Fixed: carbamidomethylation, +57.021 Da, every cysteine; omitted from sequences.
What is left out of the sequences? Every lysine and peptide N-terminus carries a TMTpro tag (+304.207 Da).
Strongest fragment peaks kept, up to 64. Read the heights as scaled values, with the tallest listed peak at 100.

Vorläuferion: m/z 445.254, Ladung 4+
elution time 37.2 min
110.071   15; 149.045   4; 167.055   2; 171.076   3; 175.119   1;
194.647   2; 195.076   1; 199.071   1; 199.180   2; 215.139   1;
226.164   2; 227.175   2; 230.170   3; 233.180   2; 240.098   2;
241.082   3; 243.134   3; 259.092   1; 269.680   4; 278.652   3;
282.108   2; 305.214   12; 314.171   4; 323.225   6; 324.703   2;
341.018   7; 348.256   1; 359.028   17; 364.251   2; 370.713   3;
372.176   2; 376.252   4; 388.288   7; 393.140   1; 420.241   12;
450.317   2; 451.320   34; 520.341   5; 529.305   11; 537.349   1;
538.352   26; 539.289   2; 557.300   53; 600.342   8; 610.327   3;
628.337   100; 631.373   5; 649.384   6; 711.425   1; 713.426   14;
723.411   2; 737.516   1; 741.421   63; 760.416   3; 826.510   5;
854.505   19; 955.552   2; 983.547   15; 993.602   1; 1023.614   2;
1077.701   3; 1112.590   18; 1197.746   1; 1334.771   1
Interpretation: DHALLEEQSK (99%)
Explained intensity: 81%
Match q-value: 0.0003
Precursor neutral mass: 1776.987 Da
Ions assigned:
| m/z | ion |
|---|---|
| 628.337 | b_3 |
| 741.421 | b_4 |
| 557.300 | b_2 |
| 451.320 | y_1 |
| 538.352 | y_2 |
| 854.505 | b_5 |
| 1112.590 | b_7 |
| 983.547 | b_6 |
| 110.071 | imm. H |
| 713.426 | a_4 |
| 420.241 | b_1 |
| 305.214 | tag ion |
| 529.305 | a_2 |
| 600.342 | a_3 |
| 649.384 | y_3-NH3 |
| 520.341 | y_2-H2O |
| 826.510 | a_5 |
| 269.680 | y_2 2+ |
| 241.082 | internal EE-H2O |
| 243.134 | internal LE |
| 610.327 | b_3-H2O |
| 199.180 | internal LL-CO |
| 539.289 | b_2-H2O |
| 955.552 | a_6 |
| 324.703 | y_3-H2O 2+ |
| 723.411 | b_4-H2O |
| 226.164 | y_1 2+ |
| 227.175 | internal LL |
| 372.176 | internal LEE |
| 259.092 | internal EE |
| 215.139 | internal LE-CO |

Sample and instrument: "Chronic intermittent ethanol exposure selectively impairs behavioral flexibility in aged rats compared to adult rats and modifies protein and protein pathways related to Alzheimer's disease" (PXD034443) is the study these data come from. Taxon: Rattus norvegicus. Conditions of this sample: material: hippocampus; time: aged (70 weeks old at start); tmt mix: ethanol gavage and water gavage rats; fraction: 17. Proteolysis: trypsin. Acquisition instrument: Q Exactive HF.